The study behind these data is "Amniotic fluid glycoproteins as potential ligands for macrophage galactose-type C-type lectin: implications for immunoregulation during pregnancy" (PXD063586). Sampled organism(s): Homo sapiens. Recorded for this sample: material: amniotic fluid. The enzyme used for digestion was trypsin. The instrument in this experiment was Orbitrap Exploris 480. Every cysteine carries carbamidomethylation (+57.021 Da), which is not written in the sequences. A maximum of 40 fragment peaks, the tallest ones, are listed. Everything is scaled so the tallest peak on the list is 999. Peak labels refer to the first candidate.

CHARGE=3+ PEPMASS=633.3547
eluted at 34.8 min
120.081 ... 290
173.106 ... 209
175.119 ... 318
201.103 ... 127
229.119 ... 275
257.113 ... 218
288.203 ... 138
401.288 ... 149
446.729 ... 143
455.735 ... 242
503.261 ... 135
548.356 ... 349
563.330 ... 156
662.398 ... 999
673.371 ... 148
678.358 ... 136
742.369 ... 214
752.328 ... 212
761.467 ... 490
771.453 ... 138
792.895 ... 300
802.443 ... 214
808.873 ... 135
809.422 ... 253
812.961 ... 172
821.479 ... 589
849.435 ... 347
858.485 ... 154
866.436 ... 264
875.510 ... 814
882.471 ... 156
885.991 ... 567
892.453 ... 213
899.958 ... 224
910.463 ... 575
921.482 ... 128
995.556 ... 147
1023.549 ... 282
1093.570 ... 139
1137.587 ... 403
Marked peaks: {"y1 +R": 175.119, "y2 +L": 288.203, "y3 +L": 401.288, "y4 +F": 548.356, "y5 +N": 662.398, "y6 +V": 761.467, "y7 +N": 875.510, "y14^2": 821.479, "y15^2 +E": 885.991, "b2 +(+26)-TE": 257.113, "b7": 809.422, "b8 +T": 910.463, "b8^2": 455.735, "b9 +L": 1023.549, "b10 +N": 1137.587, "y7-NH3": 858.485, "y14-NH3^2": 812.961, "b8-H2O": 892.453, "b8-H2O^2": 446.729, "a2": 229.119, "a8": 882.471, "a9": 995.556, "imm F": 120.081}
Peptide: (+26)-TELRPGETLNVNFLLR, 0.65
Neutral mass: 1897.042 Da